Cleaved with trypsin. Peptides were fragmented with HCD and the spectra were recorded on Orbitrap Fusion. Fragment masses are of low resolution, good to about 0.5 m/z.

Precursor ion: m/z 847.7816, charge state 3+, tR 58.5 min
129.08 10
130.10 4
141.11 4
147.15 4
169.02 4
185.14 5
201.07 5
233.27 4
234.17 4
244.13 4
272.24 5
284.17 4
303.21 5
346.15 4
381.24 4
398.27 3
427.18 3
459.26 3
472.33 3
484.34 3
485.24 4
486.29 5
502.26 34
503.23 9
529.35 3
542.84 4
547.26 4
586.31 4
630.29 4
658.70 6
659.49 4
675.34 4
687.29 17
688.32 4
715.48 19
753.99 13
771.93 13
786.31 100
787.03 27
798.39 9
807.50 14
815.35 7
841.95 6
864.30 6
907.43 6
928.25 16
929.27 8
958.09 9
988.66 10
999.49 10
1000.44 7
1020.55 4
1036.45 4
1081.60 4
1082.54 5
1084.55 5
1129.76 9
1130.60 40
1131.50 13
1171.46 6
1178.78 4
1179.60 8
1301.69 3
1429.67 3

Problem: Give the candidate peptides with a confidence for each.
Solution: {"RKLPAEEFLSEELALQGQPGNSK": "confident, 99%"}

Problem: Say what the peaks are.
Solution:
129.08  a1 or y1-H2O
147.15  y1
381.24  b3-NH3
398.27  b3
485.24  y5-NH3
486.29  b8++
502.26  y5
503.23  y5 isotope
542.84  b9++
586.31  b10++
630.29  y6
687.29  y7
688.32  y7 isotope
715.48  b12++
771.93  b13++
786.31  y15++
798.39  b14-H2O++ or y8-NH3
807.50  b14++
815.35  y8
928.25  b16++
988.66  y18++
999.49  y10
1000.44  y10 isotope
1020.55  b18++
1084.55  b9
1171.46  b10
1429.67  b12

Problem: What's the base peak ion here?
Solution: Peak at m/z 786.31, assigned y15++: the last 15 residues (LSEELALQGQPGNSK), charge 2+.